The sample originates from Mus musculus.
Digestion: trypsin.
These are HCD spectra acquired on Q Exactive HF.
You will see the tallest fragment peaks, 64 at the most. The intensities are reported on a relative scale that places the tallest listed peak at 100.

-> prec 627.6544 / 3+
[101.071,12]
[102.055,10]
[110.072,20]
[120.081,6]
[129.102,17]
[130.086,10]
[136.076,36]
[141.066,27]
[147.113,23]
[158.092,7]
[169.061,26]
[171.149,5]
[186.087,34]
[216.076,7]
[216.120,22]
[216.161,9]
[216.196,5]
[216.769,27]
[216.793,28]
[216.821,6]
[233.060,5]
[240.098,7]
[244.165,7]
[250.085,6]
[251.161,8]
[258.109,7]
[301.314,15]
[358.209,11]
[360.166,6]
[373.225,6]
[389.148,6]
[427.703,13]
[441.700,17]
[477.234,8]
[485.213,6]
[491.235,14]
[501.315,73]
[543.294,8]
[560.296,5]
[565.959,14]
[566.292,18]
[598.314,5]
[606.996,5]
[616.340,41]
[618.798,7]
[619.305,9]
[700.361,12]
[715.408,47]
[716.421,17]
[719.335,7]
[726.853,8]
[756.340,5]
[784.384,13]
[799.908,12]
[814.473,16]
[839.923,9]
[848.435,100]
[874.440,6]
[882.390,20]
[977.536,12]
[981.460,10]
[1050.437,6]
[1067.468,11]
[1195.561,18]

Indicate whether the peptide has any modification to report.
No, there is none to report.

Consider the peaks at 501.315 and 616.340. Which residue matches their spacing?
The gap is 115.025, which matches aspartate (D), residue mass 115.027.

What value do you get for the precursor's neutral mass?
M = (m/z − 1.00728) × 3 = 1879.941 Da.

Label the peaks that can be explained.
y1+ +K (147.113) | y2+ +P (244.165) | y4+ +TR (501.315) | y4++ (251.161) | y5+ +D (616.340) | y6+ +V (715.408) | y6++ (358.209) | y7+ +V (814.473) | y8+ +Y (977.536) | y13++ (799.908) | y14++ +P (848.435) | y14+++ (565.959) | b2+ +AN (186.087) | b9+ (1067.468) | y1-H2O+ (129.102) | y1-NH3+ (130.086) | y14-NH3++ (839.923) | b2-NH3+ (169.061) | b7-NH3+ (756.340) | b9-NH3+ (1050.437) | a2+ (158.092) | int YVVD (477.234) | int GNRY (491.235) | imm Y (136.076) | y14+++ 13C (566.292)

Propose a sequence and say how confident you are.
#1 ANPGNRYMYVVDTRPK | 99%